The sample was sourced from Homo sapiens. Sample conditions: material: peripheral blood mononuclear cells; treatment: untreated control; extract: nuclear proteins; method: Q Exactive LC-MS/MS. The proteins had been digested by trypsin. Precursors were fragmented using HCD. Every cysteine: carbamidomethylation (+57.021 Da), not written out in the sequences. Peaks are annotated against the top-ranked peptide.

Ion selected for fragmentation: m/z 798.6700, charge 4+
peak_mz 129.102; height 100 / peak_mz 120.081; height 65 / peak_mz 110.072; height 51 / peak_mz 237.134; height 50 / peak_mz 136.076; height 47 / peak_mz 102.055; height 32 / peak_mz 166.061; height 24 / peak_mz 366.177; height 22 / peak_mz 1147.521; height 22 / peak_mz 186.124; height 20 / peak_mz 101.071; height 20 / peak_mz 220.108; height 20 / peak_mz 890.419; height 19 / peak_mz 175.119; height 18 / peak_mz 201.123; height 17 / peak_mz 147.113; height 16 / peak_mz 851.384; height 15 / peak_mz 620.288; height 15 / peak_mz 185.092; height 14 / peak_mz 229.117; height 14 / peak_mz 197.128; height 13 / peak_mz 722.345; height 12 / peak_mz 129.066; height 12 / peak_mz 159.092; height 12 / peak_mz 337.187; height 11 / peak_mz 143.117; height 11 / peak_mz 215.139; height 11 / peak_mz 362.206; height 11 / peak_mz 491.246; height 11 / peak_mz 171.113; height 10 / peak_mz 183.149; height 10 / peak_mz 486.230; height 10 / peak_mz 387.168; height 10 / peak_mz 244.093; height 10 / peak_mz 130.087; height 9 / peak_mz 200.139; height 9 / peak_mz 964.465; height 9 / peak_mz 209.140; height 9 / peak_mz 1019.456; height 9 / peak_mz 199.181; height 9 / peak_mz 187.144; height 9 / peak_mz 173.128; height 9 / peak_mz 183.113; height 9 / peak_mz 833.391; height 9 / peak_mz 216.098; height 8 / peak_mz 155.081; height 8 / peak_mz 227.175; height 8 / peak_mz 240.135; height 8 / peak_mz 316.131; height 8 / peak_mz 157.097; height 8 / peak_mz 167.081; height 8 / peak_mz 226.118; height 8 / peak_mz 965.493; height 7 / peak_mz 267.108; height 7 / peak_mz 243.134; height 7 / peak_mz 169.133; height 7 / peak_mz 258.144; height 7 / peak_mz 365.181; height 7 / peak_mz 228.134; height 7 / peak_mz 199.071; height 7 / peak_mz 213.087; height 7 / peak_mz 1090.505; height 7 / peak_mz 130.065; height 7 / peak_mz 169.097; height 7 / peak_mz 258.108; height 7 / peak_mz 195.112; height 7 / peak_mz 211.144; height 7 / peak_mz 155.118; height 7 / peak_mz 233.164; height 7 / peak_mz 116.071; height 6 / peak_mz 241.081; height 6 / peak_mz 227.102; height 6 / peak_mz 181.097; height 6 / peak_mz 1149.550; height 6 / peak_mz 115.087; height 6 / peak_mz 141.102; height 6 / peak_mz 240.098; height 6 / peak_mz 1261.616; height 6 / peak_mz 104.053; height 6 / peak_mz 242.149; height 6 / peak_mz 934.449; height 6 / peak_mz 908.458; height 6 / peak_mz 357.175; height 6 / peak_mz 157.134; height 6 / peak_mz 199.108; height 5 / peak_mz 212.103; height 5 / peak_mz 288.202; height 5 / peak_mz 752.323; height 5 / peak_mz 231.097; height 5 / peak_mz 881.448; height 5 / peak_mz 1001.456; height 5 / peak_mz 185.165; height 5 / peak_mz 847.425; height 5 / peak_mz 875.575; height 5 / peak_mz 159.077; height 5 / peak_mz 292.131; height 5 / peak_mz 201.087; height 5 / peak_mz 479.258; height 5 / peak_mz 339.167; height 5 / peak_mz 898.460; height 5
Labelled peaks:
- 147.11: y1 +K
- 362.21: y3 +SQ
- 491.25: y4 +E
- 620.29: y5 +E
- 833.39: y7 +NV
- 890.42: y8 +G
- 1019.46: y9 +E
- 1090.51: y10 +A
- 1147.52: y11 +G
- 908.46: y17++
- 237.13: b2 +VH
- 366.18: b3 +E
- 479.26: b4 +L
- 240.14: b4++
- 722.35: b6 +NE
- 851.38: b7 +E
- 964.47: b8 +I
- 129.10: y1-H2O
- 130.09: y1-NH3
- 258.14: y2-NH3
- 1001.46: y9-H2O
- 209.14: a2
- 240.10: GAE-H2O internal
- 242.15: LGA internal
- 258.11: GAE internal
- 339.17: ELN-H2O internal
- 357.18: ELN internal
- 101.07: imm(Q)
- 102.06: imm(E)
- 110.07: imm(H)
Top candidate: VHELNEEIGKLLAKVEQLGAEGNVEESQK picked at isotope +1, fairly high, 90%
Modified residues: none | Molecular formula: C137H228N38O49 | Calculated mass: 3189.6517 Da | Explained intensity: 42% | Organism: Homo sapiens | Order taken from the database: V1-H2, N5-E6, G9-L12, A13-L18, N23-V24, S27-Q28